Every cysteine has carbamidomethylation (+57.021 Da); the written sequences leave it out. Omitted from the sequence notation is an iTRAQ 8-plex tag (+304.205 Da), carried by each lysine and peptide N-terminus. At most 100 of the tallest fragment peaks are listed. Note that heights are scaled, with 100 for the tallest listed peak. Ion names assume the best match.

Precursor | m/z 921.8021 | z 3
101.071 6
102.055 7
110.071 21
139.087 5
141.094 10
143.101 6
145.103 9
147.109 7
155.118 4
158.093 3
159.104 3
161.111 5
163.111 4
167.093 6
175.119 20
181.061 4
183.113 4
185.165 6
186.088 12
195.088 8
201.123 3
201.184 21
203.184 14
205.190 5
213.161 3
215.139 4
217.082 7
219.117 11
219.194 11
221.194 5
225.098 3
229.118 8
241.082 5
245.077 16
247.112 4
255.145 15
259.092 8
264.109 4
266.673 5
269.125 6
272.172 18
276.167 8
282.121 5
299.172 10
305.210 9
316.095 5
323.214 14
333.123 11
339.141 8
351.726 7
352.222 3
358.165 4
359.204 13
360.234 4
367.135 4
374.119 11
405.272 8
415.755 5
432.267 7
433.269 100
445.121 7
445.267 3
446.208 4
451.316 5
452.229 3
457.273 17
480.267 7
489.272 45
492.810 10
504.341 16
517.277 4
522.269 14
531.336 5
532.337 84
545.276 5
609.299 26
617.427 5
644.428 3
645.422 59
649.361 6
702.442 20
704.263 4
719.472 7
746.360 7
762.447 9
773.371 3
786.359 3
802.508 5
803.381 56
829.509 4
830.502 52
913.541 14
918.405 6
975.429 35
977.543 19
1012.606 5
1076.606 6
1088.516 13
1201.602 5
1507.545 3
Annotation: {"y1+ +R": 175.119, "y2+ +P": 272.172, "y3+ +S": 359.204, "y4+ +Y": 522.269, "y5+ +S": 609.299, "y6+ +H": 746.360, "y7+ +G": 803.381, "y8+ +D": 918.405, "y9+ +G": 975.429, "y10+ +L": 1088.516, "y11+ +L": 1201.602, "b1+ +Q": 433.269, "b2+ +V": 532.337, "b3+ +L": 645.422, "b4+ +G": 702.442, "b5+ +Q": 830.502, "b6+ +M[+15.9949]": 977.543, "b7+ +V": 1076.606, "y1-NH3+": 158.093, "y2-NH3+": 255.145, "y7-NH3+": 786.359, "b6-CH4SO+": 913.541, "b7-CH4SO+": 1012.606, "a1+": 405.272, "a2+": 504.341, "a3+": 617.427, "a5+": 802.508, "internal GH-CO": 167.093, "internal VL-CO": 185.165, "internal GQ": 186.088, "internal GH": 195.088, "internal ID-CO": 201.123, "internal VL": 213.161, "internal DE-CO": 217.082, "internal M[+15.9949]V-CO": 219.117, "internal HS": 225.098, "internal ID": 229.118, "internal EE-H2O": 241.082, "internal DE": 245.077, "internal M[+15.9949]V": 247.112, "internal EE": 259.092, "internal GHS-H2O": 264.109, "internal GHS": 282.121, "internal LGQ": 299.172, "internal GQM[+15.9949]": 333.123, "internal IDE": 358.165, "internal GDGH": 367.135, "internal DEE": 374.119, "internal LGQM[+15.9949]": 446.208, "Q immonium": 101.071, "E immonium": 102.055, "H immonium": 110.071, "tag ion": 305.210}
Proposed sequence: QVLGQM[+15.9949]VIDEELLGDGHSYSPR (confidence 99%)
Modifications: oxidation on M6 | Formula: C112[13C]7H191N32[15N]O40S | Theoretical neutral mass: 2762.3852 Da | Precursor mass error: -0.3 ppm | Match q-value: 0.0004

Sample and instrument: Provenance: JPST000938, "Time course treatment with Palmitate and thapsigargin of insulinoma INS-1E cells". Organism(s): Rattus rattus. Sample conditions: material: INS-1E insulinoma cells; strain: INS-1E. Proteolytic enzyme: trypsin. Spectra were acquired by HCD fragmentation; the instrument was LTQ Orbitrap Velos.